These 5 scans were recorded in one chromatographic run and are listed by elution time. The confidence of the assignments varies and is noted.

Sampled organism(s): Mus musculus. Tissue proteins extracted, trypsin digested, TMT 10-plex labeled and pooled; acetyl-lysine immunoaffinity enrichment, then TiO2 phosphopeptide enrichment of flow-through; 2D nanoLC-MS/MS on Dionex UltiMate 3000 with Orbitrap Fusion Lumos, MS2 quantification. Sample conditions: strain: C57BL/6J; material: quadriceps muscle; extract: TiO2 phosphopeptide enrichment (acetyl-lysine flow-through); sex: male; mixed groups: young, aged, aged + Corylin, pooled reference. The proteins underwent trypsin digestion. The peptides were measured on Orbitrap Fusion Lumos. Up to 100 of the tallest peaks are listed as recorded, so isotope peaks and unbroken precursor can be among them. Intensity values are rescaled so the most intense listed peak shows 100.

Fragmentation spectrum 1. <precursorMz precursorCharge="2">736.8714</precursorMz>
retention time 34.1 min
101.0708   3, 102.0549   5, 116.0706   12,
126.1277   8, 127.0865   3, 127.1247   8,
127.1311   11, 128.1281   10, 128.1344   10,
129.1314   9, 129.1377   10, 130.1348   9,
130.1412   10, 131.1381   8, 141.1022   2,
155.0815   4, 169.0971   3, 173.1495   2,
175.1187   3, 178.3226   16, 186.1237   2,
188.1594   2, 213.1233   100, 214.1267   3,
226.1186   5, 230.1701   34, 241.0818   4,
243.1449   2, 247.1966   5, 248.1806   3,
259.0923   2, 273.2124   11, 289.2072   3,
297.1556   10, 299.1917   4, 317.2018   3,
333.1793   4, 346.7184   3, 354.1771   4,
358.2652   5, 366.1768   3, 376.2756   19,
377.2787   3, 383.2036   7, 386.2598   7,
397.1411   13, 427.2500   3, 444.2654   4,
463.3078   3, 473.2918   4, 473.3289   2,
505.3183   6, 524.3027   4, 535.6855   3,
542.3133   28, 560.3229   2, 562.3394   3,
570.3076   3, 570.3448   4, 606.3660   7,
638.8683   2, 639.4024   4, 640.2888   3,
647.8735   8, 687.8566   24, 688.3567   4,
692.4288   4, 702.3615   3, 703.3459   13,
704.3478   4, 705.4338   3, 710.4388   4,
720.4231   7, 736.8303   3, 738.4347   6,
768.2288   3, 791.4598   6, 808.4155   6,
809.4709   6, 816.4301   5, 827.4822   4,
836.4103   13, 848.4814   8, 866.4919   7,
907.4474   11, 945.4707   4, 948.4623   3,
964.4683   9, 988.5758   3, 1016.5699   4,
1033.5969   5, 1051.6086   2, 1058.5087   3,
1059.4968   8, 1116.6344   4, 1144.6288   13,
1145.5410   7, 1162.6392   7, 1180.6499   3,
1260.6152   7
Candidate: [TMT6plex]-GVSS[Phospho]PVAGPAQPP
Estimated probability: 0.99
Formula: C59[13C]4H103N15[15N]O22P; Matched intensity: 52%; Bonds covered: 8 of 12; Protein: Synaptopodin-2 (Synpo2, Q91YE8)
Peaks accounted for: immonium Q (101.07), y1+ (116.07), tag reporter (126.13), tag reporter (127.12), tag reporter (127.13), tag reporter (128.13), tag reporter (128.13), tag reporter (129.13), tag reporter (129.14), tag reporter (130.13), tag reporter (130.14), tag reporter (131.14), y2+ (213.12), y2+ isotope (214.13), AGP internal (226.12), intact tag (230.17), PAQ internal (297.16), GPAQ internal (354.18), a2+ (358.27), b2+ (386.26), b3+ (473.29), b4-H3PO4+ (542.31), b4+ (640.29), a6+ (808.42), b7-H3PO4+ (809.47), y9-NH3+ (816.43), b6+ (836.41), b8-H3PO4+ (866.49), b7+ (907.45), b8+ (964.47), b11-H3PO4+ (1162.64), b11+ (1260.62)

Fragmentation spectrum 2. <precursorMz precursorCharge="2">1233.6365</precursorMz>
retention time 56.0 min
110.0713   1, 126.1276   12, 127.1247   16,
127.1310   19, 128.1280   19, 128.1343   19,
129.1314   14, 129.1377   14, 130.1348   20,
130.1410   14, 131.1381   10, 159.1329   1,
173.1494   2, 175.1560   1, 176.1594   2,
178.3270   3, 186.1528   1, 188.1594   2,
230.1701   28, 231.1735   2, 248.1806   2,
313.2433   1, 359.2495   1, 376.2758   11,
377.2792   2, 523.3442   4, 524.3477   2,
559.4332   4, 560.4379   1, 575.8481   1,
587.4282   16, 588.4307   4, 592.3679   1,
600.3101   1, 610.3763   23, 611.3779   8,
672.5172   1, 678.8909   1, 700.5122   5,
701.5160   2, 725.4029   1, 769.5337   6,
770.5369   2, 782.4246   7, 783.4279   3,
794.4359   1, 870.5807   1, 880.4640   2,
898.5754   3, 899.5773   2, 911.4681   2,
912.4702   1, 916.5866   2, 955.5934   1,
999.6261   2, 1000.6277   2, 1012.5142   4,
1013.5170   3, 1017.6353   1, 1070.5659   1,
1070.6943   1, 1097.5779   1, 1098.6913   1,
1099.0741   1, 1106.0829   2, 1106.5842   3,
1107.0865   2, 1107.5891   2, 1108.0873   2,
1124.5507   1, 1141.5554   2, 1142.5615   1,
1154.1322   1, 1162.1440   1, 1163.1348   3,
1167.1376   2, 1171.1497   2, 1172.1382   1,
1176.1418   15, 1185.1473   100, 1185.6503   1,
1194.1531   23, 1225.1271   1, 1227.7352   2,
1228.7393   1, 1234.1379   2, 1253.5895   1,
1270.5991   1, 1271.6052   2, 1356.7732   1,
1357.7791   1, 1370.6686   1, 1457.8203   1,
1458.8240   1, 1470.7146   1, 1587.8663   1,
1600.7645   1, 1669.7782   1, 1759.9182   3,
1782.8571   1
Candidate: [TMT6plex]-K[TMT6plex]LSETVEET[Phospho]EGN[Deamidated]SFK[TMT6plex]
Estimated probability: 0.90
Formula: C96[13C]12H176N20[15N]3O39P; Matched intensity: 60%; Bonds covered: 10 of 14; Protein: Titin (Ttn, A2ASS6)
Peaks accounted for: tag reporter (126.13), tag reporter (127.12), tag reporter (127.13), tag reporter (128.13), tag reporter (128.13), tag reporter (129.13), tag reporter (129.14), tag reporter (130.13), tag reporter (130.14), tag reporter (131.14), intact tag (230.17), intact tag isotope (231.17), y1-NH3+ (359.25), y1+ (376.28), y1+ isotope (377.28), y2+ (523.34), y2+ isotope (524.35), a1+ (559.43), a1+ isotope (560.44), b1+ (587.43), b1+ isotope (588.43), y3-H2O+ (592.37), y3+ (610.38), y3+ isotope (611.38), a2+ (672.52), b8-H2O++ (678.89), b2+ (700.51), b2+ isotope (701.52), y4+ (725.40), b3-H2O+ (769.53), b3-H2O+ isotope (770.54), y5+ (782.42), y5+ isotope (783.43), b4-H2O+ (898.58), b4-H2O+ isotope (899.58), y6+ (911.47), y6+ isotope (912.47), b4+ (916.59), b5-H2O+ (999.63), b5-H2O+ isotope (1000.63), b5+ (1017.64), b6-H2O+ (1098.69), prec-NH3++ (1225.13), b7-H2O+ (1227.74), b7-H2O+ isotope (1228.74), b8-H2O+ (1356.77), b8-H2O+ isotope (1357.78), b9-H3PO4+ (1457.82), b9-H3PO4+ isotope (1458.82)

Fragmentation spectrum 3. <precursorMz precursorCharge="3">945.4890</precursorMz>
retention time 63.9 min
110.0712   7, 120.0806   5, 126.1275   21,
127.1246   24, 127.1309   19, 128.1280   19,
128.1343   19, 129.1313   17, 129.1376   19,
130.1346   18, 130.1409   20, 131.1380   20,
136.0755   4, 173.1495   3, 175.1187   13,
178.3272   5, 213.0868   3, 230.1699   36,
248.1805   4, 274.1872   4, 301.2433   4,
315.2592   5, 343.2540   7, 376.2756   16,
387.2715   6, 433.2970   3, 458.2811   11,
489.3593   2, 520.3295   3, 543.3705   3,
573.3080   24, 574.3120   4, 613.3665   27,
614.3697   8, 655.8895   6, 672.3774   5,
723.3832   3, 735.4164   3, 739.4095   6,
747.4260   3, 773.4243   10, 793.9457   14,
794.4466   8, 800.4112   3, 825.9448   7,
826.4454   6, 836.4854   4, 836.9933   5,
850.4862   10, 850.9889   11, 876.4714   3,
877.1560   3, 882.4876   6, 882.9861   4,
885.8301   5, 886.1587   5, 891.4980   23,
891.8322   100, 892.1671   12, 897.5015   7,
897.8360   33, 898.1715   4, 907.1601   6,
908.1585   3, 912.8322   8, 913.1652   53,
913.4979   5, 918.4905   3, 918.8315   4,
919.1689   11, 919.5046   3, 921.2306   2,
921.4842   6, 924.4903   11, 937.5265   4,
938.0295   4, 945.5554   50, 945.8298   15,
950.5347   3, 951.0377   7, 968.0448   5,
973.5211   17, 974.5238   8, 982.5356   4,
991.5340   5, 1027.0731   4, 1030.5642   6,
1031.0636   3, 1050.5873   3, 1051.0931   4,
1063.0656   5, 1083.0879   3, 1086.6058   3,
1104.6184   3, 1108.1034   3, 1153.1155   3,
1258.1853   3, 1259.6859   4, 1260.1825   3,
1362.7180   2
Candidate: [TMT6plex]-IDDVTPM[Oxidation]K[TMT6plex]FELPHGS[Phospho]PQ[Deamidated]LVR
Estimated probability: 0.90
Formula: C118[13C]8H203N28[15N]2O39PS; Matched intensity: 44%; Bonds covered: 11 of 19; Protein: Kinase suppressor of Ras 1 (Ksr1, Q61097)
Peaks accounted for: immonium H (110.07), immonium F (120.08), tag reporter (126.13), tag reporter (127.12), tag reporter (127.13), tag reporter (128.13), tag reporter (128.13), tag reporter (129.13), tag reporter (129.14), tag reporter (130.13), tag reporter (130.14), tag reporter (131.14), y1+ (175.12), intact tag (230.17), y2+ (274.19), a1+ (315.26), b1+ (343.25), y3+ (387.27), b2+ (458.28), b3+ (573.31), b3+ isotope (574.31), y5+ (613.37), y5+ isotope (614.37), b4+ (672.38), y7-H3PO4+ (739.41), b5+ (773.42), b10++ (825.94), b10++ isotope (826.45), y8-H3PO4+ (876.47), b11++ (882.49), b11++ isotope (882.99), prec-H3PO4+++ (912.83), y9-H3PO4+ (973.52), y9-H3PO4+ isotope (974.52), y15-H3PO4++ (982.54), y10-H3PO4+ (1086.61), y12-H3PO4+ (1362.72)

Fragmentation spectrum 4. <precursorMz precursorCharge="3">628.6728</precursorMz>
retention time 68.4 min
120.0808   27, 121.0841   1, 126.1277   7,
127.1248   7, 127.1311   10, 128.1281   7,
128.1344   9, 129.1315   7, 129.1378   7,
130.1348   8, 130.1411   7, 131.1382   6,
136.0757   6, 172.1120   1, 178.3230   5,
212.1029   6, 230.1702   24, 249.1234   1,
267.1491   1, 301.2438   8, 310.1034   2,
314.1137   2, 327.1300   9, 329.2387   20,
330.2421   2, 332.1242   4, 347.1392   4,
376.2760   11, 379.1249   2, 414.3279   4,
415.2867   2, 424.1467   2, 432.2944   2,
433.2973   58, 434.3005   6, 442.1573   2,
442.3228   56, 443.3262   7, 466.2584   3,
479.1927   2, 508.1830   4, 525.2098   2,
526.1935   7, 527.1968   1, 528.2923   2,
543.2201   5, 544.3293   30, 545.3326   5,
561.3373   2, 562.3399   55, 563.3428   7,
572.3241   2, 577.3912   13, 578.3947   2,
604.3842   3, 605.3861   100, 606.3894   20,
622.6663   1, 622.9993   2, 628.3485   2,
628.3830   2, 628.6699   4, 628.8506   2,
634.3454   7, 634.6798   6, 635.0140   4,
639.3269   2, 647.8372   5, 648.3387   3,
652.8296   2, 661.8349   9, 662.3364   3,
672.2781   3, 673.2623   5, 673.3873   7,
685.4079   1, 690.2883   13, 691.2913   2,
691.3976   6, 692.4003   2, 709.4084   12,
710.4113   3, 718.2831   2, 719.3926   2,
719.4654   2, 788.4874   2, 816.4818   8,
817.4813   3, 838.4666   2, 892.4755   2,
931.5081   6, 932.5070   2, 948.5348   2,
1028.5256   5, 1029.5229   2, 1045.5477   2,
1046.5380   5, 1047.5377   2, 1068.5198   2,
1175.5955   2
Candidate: [TMT6plex]-VLYPNDN[Ammonia-loss]FFEGK[TMT6plex]
Estimated probability: 0.75
Lower-ranked matches: anything else, probability 0.25
Peaks accounted for: immonium F (120.08), immonium F isotope (121.08), tag reporter (126.13), tag reporter (127.12), tag reporter (127.13), tag reporter (128.13), tag reporter (128.13), tag reporter (129.13), tag reporter (129.14), tag reporter (130.13), tag reporter (130.14), tag reporter (131.14), immonium Y (136.08), PN internal (212.10), intact tag (230.17), a1+ (301.24), PND internal (327.13), b1+ (329.24), b1+ isotope (330.24), y1+ (376.28), a2+ (414.33), y2-H2O+ (415.29), PNDN[Ammonia-loss] internal (424.15), y2+ (433.30), y2+ isotope (434.30), b2+ (442.32), b2+ isotope (443.33), y3-H2O+ (544.33), y3-H2O+ isotope (545.33), y3+ (562.34), y3+ isotope (563.34), a3+ (577.39), a3+ isotope (578.39), b3+ (605.39), b3+ isotope (606.39), prec-H2O+++ (622.67), prec-NH3+++ (623.00), prec+++ (628.67), y4-H2O+ (691.40), y4-H2O+ isotope (692.40), y4+ (709.41), y4+ isotope (710.41), PNDN[Ammonia-loss]FF internal (718.28), a5+ (788.49), b5+ (816.48), b5+ isotope (817.48), y5-H2O+ (838.47), b6+ (931.51), b6+ isotope (932.51), b7+ (1028.53), b7+ isotope (1029.52), y7+ (1068.52), b8+ (1175.60)

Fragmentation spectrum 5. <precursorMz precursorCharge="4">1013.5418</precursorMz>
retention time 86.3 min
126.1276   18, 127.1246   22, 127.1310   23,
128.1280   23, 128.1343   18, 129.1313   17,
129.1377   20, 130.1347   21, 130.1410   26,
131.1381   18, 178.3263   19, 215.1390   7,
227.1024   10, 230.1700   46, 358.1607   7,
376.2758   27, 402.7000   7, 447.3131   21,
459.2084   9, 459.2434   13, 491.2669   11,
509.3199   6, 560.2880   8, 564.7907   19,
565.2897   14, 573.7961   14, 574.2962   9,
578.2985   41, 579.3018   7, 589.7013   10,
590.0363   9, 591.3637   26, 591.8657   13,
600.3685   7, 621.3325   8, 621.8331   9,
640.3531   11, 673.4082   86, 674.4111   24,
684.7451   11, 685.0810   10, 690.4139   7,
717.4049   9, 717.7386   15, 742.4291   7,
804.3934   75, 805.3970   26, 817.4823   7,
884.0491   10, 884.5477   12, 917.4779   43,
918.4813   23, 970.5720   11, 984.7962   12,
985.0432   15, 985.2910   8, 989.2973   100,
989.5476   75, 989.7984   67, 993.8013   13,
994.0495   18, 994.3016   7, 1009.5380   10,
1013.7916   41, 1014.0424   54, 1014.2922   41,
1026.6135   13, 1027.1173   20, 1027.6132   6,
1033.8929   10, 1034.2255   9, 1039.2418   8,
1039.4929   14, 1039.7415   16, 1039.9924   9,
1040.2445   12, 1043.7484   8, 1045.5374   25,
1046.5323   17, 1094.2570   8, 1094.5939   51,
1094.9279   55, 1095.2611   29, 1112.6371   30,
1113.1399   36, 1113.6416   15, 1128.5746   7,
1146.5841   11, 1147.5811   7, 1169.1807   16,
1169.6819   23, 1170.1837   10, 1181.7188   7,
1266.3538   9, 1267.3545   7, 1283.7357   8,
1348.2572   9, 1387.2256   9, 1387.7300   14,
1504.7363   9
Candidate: [TMT6plex]-SSSSPELQTLQ[Deamidated]DILGDLGDK[TMT6plex]IDIGRLS[Phospho]PEAK[TMT6plex]
Estimated probability: 0.70
Lower-ranked matches: [TMT6plex]-SSSSPELQTLQDILGDLGDK[TMT6plex]IDIGRLS[Phospho]PEAK[TMT6plex] at M+1, probability 0.20
Protein: Tuberin (Tsc2, Q61037)
Peaks accounted for under the best match: tag reporter (126.13), tag reporter (127.12), tag reporter (127.13), tag reporter (128.13), tag reporter (128.13), tag reporter (129.13), tag reporter (129.14), tag reporter (130.13), tag reporter (130.14), tag reporter (131.14), TL internal (215.14), PE internal (227.10), intact tag (230.17), LQ[Deamidated]D internal (358.16), y1+ (376.28), y2+ (447.31), TLQ[Deamidated]D internal (459.21), b3+ (491.27), b4-H2O+ (560.29), b4+ (578.30), b4+ isotope (579.30), y9-H3PO4++ (591.36), y9-H3PO4++ isotope (591.87), y9++ (640.35), y4+ (673.41), y4+ isotope (674.41), y15+++ (717.40), y15+++ isotope (717.74), y5-H3PO4+ (742.43), b6+ (804.39), b6+ isotope (805.40), y12-H3PO4++ (884.05), y12-H3PO4++ isotope (884.55), b7+ (917.48), b7+ isotope (918.48), y15-H3PO4++ (1026.61), y15-H3PO4++ isotope (1027.12), y15-H3PO4++ 2nd isotope (1027.61), b8+ (1045.54), b8+ isotope (1046.53), y17-H3PO4++ (1112.64), y17-H3PO4++ isotope (1113.14), y17-H3PO4++ 2nd isotope (1113.64), b9-H2O+ (1128.57), b9+ (1146.58), b9+ isotope (1147.58), y18-H3PO4++ (1169.18), y18-H3PO4++ isotope (1169.68), y18-H3PO4++ 2nd isotope (1170.18), y9-H3PO4+ (1181.72)